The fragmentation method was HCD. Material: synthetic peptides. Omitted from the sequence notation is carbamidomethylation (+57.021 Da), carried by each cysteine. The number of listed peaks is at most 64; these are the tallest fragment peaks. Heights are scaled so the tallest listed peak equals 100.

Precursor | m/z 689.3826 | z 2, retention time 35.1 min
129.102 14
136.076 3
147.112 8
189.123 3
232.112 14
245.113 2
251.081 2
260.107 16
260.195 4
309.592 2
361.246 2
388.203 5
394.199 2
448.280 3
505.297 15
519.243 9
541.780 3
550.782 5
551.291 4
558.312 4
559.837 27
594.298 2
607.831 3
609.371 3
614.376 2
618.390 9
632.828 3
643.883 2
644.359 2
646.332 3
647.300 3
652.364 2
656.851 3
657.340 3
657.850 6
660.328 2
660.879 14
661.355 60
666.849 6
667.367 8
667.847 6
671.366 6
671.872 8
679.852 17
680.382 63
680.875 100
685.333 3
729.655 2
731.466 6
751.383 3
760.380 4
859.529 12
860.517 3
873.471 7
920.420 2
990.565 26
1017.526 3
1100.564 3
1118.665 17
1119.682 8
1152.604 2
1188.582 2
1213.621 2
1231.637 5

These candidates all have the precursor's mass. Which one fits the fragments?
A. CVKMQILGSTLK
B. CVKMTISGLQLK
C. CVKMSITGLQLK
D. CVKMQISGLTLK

A, i.e. CVKMQILGSTLK. Series b and y, matched ions: 20 for A, 11 for B, 11 for C and 17 for D.

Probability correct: 99%
Peak annotations: y1-H2O = 129.102, y1 = 147.112, a2 = 232.112, b2 = 260.107, y2 = 260.195, y3 = 361.246, b3 = 388.203, y4 = 448.280, y5 = 505.297, b4 = 519.243, b10-H2O^2 = 550.782, y10^2 = 559.837, y11^2 = 609.371, y6 = 618.390, b5 = 647.300, parent-H2O^2 = 680.382, parent-NH3^2 = 680.875, y7 = 731.466, b6 = 760.380, y8 = 859.529, b7 = 873.471, y9 = 990.565, b9 = 1017.526, b10-H2O = 1100.564, y10 = 1118.665, b11 = 1231.637